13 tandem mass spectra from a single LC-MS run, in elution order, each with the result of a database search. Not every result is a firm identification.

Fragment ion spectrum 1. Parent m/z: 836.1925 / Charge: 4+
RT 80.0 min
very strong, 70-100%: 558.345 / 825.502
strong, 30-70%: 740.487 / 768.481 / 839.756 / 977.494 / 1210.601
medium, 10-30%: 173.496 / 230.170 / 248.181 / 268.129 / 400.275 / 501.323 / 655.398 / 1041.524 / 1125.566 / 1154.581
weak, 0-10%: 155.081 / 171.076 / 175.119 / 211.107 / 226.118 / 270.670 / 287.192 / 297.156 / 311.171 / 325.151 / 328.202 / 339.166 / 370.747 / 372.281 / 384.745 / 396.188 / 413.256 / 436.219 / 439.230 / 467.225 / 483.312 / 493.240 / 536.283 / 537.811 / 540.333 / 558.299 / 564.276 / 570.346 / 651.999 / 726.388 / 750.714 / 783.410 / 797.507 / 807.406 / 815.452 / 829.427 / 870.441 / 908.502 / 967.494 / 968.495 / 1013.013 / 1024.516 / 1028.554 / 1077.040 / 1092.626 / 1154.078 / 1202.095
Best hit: (+229.16)-GLTGPIGPP(+15.99)GPAGAP(+15.99)GDK(+229.16)GETGPSGPAGPTGAR
Match probability: 0.70
Alternative assignments: n/a
Precursor neutral mass: 3340.741 Da
Explained peaks: int. GP 155.081, int. P(+15.99)G 171.076, y1 175.119, int. PP(+15.99) 211.107, int. GPA 226.118, cleaved tag 230.170, int. GPP(+15.99) 268.129, b1 287.192, int. PAGA 297.156, int. GPP(+15.99)G 325.151, int. P(+15.99)GPA 339.166, a2 372.281, int. P(+15.99)GPAG 396.188, b2 400.275, int. PP(+15.99)GPA 436.219, int. P(+15.99)GPAGA 467.225, b3-H2O 483.312, int. PP(+15.99)GPAG 493.240, b3 501.323, b4-H2O 540.333, y6 558.299, b4 558.345, y19+++ 651.999, b5 655.398, y8 726.388, a6 740.487, y23+++ 750.714, b6 768.481, y9 783.410, a7 797.507, y25+++ 807.406, b7 825.502, int. P(+15.99)GDK(+229.16)GE 829.427, y26+++ 839.756, y10 870.441, y11 967.494, y19-H2O++ 968.495, y19++ 977.494, y20++ 1013.013, y12 1024.516, y21++ 1041.524, y22++ 1077.040, b10 1092.626, y13 1125.566, y24++ 1154.078, y24++ isotope 1154.581, y25-NH3++ 1202.095, y25++ 1210.601

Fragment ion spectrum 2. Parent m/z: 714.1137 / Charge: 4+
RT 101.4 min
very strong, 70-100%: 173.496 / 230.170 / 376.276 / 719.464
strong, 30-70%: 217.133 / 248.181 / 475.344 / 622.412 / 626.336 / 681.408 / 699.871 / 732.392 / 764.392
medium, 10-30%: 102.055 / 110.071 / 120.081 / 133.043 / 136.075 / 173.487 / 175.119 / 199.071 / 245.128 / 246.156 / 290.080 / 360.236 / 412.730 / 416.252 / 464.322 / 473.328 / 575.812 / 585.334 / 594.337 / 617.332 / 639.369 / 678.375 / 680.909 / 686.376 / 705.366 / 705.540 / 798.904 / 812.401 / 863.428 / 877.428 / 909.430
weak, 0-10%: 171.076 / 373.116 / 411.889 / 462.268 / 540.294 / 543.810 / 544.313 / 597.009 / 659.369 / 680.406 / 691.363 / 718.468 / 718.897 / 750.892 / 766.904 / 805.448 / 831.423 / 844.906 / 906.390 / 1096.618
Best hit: (+229.16)-EK(+229.16)DTM(+15.99)ATFEC(+57.02)ETSEPFVK(+229.16) with an M+1 precursor
Match probability: 0.99
Alternative assignments: n/a
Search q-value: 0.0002
Precursor neutral mass: 2852.426 Da (M+1 peak)
Residues the ladder does not order: E1-D3, T4-M5, C10-E14
Explained peaks: imm. E 102.055, imm. F 120.081, imm. C(cam) 133.043, cleaved tag 230.170, y4++ 360.236, y1 376.276, b3++ 416.252, y2 475.344, b5++ 540.294, b6++ 575.812, b7-H2O++ 617.332, y3 622.412, b7++ 626.336, b8-NH3++ 691.363, b8++ 699.871, y4 719.464, b9++ 764.392

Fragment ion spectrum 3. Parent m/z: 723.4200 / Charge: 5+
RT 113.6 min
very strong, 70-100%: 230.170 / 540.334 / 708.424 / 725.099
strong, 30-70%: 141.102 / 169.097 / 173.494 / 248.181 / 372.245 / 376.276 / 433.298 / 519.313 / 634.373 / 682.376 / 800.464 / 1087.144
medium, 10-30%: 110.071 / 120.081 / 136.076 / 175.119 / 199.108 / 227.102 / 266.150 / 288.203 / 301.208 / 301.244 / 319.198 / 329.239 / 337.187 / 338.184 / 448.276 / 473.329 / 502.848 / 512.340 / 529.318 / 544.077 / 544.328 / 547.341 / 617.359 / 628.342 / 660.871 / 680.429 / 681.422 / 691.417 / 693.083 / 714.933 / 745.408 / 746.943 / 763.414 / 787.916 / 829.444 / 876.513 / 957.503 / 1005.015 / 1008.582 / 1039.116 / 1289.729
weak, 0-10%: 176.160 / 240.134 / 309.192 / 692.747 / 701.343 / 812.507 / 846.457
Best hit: (+229.16)-AAPAPAPAPAPAPEPPK(+229.16)EPEFDASK(+229.16)IK(+229.16) with an M+2 precursor
Match probability: 0.90
Alternative assignments: n/a
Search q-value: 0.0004
Precursor neutral mass: 3612.064 Da (M+2 peak)
Residues the ladder does not order: P3-A4, P5-A6, P7-A8, P9-A12, P13-E14, P16-E18, P19-D22, A23-I26
Explained peaks: imm. F 120.081, cleaved tag 230.170, int. APA 240.134, int. PAP 266.150, b1 301.208, int. APAP 337.187, b2 372.245, y1 376.276, y5++ 502.848, a4 512.340, b4 540.334, a6 680.429, y12+++ 692.747, y12+++ isotope 693.083, b6 708.424, y13+++ 725.099, y9++ 746.943, y15+++ 800.464, b8 876.513, y13++ 1087.144

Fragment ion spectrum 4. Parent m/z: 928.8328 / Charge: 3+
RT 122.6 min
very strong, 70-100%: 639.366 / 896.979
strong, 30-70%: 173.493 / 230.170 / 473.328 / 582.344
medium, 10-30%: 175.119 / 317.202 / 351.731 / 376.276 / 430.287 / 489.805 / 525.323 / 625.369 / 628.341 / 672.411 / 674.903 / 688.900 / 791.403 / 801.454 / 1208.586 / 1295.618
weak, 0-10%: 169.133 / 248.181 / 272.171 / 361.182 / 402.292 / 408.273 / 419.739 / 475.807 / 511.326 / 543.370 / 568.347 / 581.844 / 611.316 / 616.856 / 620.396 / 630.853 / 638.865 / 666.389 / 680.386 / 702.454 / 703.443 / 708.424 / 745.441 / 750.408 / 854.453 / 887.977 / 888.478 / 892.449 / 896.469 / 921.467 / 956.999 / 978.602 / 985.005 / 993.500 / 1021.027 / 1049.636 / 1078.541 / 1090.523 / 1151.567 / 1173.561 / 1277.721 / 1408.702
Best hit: (+229.16)-K(+229.16)DLYGN(+0.98)IVLSGGTTMFPGIGER
Match probability: 0.45
Alternative assignments: (+229.16)-K(+229.16)DLYGNIVLSGGTTMFPGIGER with an M+1 precursor (0.05)
The extra dalton could be deamidation or an isotope peak.
Precursor neutral mass: 2783.477 Da
Explained peaks, assuming the first: y1 175.119, cleaved tag 230.170, b2++ 351.731, y3 361.182, b3++ 408.273, b4++ 489.805, y6-NH3 611.316, y6 628.341, b2 702.454, b4 978.602

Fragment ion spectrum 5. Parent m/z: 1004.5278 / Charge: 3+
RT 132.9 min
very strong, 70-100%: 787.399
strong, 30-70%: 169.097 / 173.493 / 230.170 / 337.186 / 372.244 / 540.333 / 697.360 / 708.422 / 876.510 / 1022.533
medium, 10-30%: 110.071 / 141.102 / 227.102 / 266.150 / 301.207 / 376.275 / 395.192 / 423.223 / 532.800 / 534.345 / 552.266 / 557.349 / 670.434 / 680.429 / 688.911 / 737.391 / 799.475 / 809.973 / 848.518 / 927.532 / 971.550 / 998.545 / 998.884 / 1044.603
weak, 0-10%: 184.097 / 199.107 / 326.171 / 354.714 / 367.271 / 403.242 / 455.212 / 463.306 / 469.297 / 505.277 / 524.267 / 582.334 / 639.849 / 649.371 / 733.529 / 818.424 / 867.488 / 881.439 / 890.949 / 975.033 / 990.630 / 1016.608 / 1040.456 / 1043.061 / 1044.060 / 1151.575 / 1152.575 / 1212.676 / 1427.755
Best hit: (+229.16)-AAPAPAPAPAPAPEPPK(+100.02)EPEFDASK(+229.16)
Match probability: 0.70
Alternative assignments: n/a
Precursor neutral mass: 3010.562 Da
Explained peaks: int. AP-CO 141.102, int. AP 169.097, int. PE-CO 199.107, int. PE 227.102, cleaved tag 230.170, int. PAP 266.150, b1 301.207, int. PK(+100.02) 326.171, int. APAP 337.186, b2 372.244, y1 376.275, int. PAPE 395.192, int. PPK(+100.02) 423.223, int. PK(+100.02)E 455.212, y2 463.306, b3 469.297, int. PAPAPA 505.277, y3 534.345, b4 540.333, int. EPPK(+100.02) 552.266, y4 649.371, a6 680.429, b6 708.422, y11++ 787.399, a8 848.518, b8 876.510, a10 1016.608, y7 1022.533, b19++ 1044.060, b10 1044.603, y8 1151.575, y19++ 1152.575

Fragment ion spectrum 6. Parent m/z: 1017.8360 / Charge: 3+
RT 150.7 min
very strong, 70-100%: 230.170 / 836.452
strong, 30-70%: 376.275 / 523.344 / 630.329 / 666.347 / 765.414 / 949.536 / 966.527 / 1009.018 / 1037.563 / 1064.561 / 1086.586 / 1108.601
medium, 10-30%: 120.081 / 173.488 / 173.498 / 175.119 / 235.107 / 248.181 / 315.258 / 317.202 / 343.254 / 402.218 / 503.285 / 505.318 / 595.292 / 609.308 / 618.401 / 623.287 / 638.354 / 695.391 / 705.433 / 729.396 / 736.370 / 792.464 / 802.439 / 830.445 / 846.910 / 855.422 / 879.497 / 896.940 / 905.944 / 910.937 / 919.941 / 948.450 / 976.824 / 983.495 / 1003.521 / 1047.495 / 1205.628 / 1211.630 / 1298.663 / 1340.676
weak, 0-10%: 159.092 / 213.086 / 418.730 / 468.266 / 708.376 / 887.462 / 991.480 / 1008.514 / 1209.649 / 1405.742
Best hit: (+229.16)-LC(+57.02)YVALDFEQEM(+15.99)VGAAASPSLERSY
Match probability: 0.75
Alternative assignments: n/a
Precursor neutral mass: 3050.486 Da
Explained peaks: imm. F 120.081, cleaved tag 230.170, a1 315.258, b1 343.254, b2 503.285, a3 638.354, b3 666.347, b4 765.414, b5 836.452, b6 949.536, y9-H2O 991.480, b7 1064.561, b8 1211.630, b9 1340.676

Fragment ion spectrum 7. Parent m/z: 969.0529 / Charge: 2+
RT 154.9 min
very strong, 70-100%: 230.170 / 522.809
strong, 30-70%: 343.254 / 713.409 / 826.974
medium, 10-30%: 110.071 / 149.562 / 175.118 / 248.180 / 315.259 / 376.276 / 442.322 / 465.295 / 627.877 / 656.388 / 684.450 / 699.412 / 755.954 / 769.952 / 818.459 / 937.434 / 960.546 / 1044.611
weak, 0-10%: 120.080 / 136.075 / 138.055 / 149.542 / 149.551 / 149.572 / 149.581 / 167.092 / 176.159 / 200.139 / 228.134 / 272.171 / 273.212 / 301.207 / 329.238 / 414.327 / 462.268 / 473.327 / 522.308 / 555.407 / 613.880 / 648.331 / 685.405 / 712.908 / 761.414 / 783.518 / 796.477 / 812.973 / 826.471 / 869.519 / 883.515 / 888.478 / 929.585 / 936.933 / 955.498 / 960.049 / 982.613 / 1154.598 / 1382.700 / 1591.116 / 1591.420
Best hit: (+229.16)-LVLEVAQH(+57.02)LGESTVR
Match probability: 0.75
Alternative assignments: n/a
Precursor neutral mass: 1936.091 Da
Explained peaks: imm. H 110.071, y1 175.118, cleaved tag 230.170, a1 315.259, b1 343.254, a2 414.327, b2 442.322, y4 462.268, b3 555.407, y6 648.331, b4 684.450, y7 761.414, b5 783.518, y8 955.498, precursor-H2O++ 960.049, precursor-NH3++ 960.546, b7 982.613, y10 1154.598, y12 1382.700

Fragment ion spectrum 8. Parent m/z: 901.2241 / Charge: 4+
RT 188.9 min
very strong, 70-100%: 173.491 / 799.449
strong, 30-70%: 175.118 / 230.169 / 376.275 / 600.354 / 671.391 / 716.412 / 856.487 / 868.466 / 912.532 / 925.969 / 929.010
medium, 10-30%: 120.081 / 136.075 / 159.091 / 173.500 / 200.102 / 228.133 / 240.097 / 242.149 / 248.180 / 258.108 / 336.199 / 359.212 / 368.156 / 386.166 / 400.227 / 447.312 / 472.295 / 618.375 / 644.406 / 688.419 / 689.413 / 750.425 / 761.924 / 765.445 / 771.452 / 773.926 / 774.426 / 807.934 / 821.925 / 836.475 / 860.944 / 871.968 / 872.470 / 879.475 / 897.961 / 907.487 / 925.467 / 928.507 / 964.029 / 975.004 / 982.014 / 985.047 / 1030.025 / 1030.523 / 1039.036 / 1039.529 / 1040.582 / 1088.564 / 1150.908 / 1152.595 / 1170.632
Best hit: (+229.16)-ELQAQLQEQQVQVE(+43.99)MDMSK(+229.16)PDLTAALR
Match probability: 0.80
Alternative assignments: (+229.16)-ELQAQLQE(+43.99)QQVQVEMDMSK(+229.16)PDLTAALR (0.05)
The doubt is over which residue is modified.
Precursor neutral mass: 3600.867 Da
Explained peaks, assuming the first: y1 175.118, cleaved tag 230.169, b1 359.212, int. QEQ-H2O 368.156, int. QEQ 386.166, b2 472.295, b3 600.354, y6 644.406, b4 671.391, y11++ 716.412, a5 771.452, y12++ 773.926, y12++ isotope 774.426, b5 799.449, y8 856.487, b6 912.532, y14++ 925.969, y16-H2O++ 1030.523, y16++ 1039.529, b7 1040.582

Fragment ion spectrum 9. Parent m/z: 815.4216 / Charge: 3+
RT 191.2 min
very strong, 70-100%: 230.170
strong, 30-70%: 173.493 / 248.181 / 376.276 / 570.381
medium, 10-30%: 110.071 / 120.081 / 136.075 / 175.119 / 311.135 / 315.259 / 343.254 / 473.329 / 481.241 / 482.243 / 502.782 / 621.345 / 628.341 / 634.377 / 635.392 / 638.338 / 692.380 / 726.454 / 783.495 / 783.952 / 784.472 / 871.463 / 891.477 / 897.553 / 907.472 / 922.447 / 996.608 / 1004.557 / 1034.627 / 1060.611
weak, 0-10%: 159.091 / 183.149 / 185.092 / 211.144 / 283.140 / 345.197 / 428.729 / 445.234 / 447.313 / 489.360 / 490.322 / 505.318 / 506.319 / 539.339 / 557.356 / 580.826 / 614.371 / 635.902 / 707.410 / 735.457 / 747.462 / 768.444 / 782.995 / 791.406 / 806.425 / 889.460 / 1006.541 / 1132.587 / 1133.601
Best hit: (+229.16)-DLYANTVLSGGTTMYPGIADR
Match probability: 0.90
Alternative assignments: n/a
Precursor neutral mass: 2443.243 Da
Residues the ladder does not order: L2-Y3, L8-T13, P16-D20
Explained peaks: imm. Y 136.075, y1 175.119, cleaved tag 230.170, b1 345.197, b3 621.345, y6 628.341, b4 692.380, y7 791.406, b5 806.425, b6-H2O 889.460, b6 907.472, y8 922.447, b7 1006.541

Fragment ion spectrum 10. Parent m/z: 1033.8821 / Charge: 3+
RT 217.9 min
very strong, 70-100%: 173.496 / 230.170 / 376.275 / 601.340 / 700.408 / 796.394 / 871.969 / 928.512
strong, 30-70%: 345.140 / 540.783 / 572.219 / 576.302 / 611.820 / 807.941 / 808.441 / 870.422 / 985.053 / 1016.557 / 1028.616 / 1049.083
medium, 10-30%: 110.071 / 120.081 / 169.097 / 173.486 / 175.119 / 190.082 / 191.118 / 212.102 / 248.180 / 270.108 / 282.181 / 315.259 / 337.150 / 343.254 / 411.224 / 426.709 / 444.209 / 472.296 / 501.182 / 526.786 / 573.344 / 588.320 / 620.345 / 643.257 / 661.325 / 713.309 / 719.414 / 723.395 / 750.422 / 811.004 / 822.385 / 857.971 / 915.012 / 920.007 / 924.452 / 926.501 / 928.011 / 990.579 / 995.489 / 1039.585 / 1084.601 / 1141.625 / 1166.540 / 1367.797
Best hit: (+229.16)-EQTPGK(+229.16)GTLEDQIIQANPALEAFGN
Match probability: 0.90
Alternative assignments: n/a
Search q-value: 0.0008
Precursor neutral mass: 3098.624 Da
Residues the ladder does not order: E1-T3, P4-E10, P18-A22, G24-N25
Explained peaks: imm. F 120.081, y2 190.082, cleaved tag 230.170, int. PAL 282.181, y3 337.150, int. PALE 411.224, b3 588.320, b10++ 750.422, b11++ 807.941, b11++ isotope 808.441, b12++ 871.969, b13++ 928.512, b14++ 985.053, b15++ 1049.083, b16++ 1084.601, b17++ 1141.625

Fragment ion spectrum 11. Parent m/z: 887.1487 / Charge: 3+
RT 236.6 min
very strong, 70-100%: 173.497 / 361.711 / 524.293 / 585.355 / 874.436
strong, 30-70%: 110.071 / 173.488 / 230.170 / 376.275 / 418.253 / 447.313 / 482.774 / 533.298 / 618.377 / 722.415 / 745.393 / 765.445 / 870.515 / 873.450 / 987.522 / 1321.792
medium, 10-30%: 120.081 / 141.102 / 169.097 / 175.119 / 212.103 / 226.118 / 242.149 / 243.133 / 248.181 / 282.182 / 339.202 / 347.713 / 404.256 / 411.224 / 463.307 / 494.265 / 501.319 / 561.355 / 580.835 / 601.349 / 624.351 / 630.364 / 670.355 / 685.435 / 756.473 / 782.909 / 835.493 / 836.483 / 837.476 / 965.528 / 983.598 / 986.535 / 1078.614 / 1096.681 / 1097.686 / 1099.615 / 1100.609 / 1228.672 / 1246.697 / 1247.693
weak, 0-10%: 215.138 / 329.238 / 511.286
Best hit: (+229.16)-GTLEDQ(+0.98)IIQANPALEAFGNAK(+229.16)
Match probability: 0.95
Alternative assignments: n/a
Precursor neutral mass: 2658.424 Da
Residues the ladder does not order: G1-L3, A10-N11, P12-A13
Explained peaks: imm. F 120.081, cleaved tag 230.170, int. PAL 282.182, y1 376.275, int. PALE 411.224, y2 447.313, b3 501.319, y3 561.355, y4-NH3 601.349, y4 618.377, b4 630.364, b5 745.393, y5 765.445, y6 836.483, b6 874.436, y7 965.528, b7 987.522, y8 1078.614, b8 1100.609, b9 1228.672, y10 1246.697, y10 isotope 1247.693

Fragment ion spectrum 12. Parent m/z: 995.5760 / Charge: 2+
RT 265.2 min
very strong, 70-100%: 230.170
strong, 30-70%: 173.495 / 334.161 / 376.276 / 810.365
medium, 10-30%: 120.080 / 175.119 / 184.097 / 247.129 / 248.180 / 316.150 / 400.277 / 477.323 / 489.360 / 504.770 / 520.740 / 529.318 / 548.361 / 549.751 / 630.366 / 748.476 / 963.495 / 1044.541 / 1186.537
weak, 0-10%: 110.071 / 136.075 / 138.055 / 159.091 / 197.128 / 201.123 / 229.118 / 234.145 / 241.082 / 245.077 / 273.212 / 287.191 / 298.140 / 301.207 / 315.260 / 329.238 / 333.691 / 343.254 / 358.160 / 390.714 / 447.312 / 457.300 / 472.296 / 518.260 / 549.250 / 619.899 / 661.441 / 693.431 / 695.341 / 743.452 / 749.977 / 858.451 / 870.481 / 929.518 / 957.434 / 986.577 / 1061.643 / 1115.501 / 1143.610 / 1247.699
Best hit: (+229.16)-GLETIAN(+0.98)DVVSLATK(+229.16)
Match probability: 0.98
Alternative assignments: n/a
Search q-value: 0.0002
Precursor neutral mass: 1989.137 Da
Residues the ladder does not order: A6-N7
Explained peaks: cleaved tag 230.170, b1 287.191, y1 376.276, b2 400.277, y2 477.323, b3 529.318, y3 548.361, b4 630.366, y4 661.441, b5 743.452, y5 748.476, b7 929.518, precursor-H2O++ 986.577, b8 1044.541, y8 1061.643, b9 1143.610, y10 1247.699

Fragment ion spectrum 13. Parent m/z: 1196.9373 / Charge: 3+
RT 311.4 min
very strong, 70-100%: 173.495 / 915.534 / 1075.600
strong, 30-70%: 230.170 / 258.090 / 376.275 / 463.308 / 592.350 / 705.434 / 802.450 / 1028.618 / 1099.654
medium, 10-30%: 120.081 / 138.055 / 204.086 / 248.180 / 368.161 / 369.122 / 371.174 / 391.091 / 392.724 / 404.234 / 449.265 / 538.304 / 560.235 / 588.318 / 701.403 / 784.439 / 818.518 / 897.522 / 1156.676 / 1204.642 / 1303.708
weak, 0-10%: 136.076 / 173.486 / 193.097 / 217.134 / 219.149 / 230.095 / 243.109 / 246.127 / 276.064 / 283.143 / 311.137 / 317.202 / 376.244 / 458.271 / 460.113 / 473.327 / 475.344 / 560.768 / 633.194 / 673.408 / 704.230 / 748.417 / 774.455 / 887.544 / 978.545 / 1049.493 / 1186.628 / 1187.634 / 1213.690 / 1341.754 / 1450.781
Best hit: (+229.16)-SSPSLTILAGGQC(+57.02)DDSVGYFVEPC(+57.02)IIESK(+229.16) with an M+1 precursor
Match probability: 0.99
Alternative assignments: n/a
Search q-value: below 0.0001
Precursor neutral mass: 3587.790 Da (M+1 peak)
Residues the ladder does not order: P3-S4, C13-Y19
Explained peaks: imm. F 120.081, imm. Y 136.076, int. PC(+57.02)-CO 230.095, cleaved tag 230.170, int. GGQ 243.109, int. PC(+57.02) 258.090, int. C(+57.02)D 276.064, int. YF-CO 283.143, int. YF 311.137, b1 317.202, int. GYF 368.161, int. PC(+57.02)I 371.174, y1 376.275, int. C(+57.02)DD 391.091, b2 404.234, y2 463.308, y7++ 538.304, b4 588.318, y3 592.350, a5 673.408, b5 701.403, y4 705.434, a6 774.455, b6-H2O 784.439, b6 802.450, y5 818.518, a7 887.544, b7-H2O 897.522, b7 915.534, y6 978.545, b8 1028.618, y7 1075.600, b9 1099.654, b10 1156.676, y8-H2O 1186.628, y8-H2O isotope 1187.634, y8 1204.642, b11 1213.690, y9 1303.708, b12 1341.754, y10 1450.781

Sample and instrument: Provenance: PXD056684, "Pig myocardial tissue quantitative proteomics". Sample species: Sus scrofa domesticus. Experimental condition: strain: Large White; material: myocardial tissue. The protease here was trypsin. Mass spectrometer: Orbitrap Fusion. Fragmentation method: HCD.